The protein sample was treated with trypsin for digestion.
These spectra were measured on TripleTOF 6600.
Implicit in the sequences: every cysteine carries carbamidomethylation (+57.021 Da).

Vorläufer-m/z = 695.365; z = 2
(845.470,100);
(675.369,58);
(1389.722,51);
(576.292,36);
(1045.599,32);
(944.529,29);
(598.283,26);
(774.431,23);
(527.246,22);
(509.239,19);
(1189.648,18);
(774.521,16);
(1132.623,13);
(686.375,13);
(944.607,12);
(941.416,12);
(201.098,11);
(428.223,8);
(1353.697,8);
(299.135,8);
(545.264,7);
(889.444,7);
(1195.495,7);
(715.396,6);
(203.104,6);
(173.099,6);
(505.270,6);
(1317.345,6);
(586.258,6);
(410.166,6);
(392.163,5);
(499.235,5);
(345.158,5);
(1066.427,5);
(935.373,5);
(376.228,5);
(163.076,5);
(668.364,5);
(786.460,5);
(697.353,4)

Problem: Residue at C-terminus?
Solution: Lysine [K].

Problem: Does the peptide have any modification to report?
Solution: Negative.

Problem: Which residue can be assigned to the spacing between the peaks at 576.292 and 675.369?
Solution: Delta = 99.077; match: valine (V) (residue mass 99.068).

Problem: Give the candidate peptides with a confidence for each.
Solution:
1. EAGSTVAVVAEQTK (firm)

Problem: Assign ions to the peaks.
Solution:
y4 505.270
b6-H2O 527.246
b6 545.264
y5 576.292
b7-H2O 598.283
y6 675.369
b8-H2O 697.353
y7 774.431
y8 845.470
y9 944.529
y10 1045.599
y11 1132.623
y12 1189.648
precursor 1389.722

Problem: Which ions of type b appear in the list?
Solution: b6.